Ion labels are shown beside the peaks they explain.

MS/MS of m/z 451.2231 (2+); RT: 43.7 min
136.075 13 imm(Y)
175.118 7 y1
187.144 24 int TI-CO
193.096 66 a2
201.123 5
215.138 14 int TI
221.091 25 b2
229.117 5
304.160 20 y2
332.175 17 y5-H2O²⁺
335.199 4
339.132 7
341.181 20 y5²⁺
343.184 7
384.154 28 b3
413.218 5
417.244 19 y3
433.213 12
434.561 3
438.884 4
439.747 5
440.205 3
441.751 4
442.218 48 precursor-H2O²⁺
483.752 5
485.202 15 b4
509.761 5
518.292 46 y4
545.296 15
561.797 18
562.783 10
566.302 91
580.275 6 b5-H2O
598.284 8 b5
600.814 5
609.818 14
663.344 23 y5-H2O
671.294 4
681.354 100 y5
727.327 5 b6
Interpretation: GYYTIER 98%
Modifications: none
Formula: C41H60N10O13
Monoisotopic mass: 900.4341 Da
Mass error: -2.8 ppm
Share of listed intensity explained: 69%
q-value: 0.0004
Measured neutral mass: 900.432 Da

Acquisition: The protease used was trypsin. MS/MS on LTQ Orbitrap Velos, fragmentation by CID.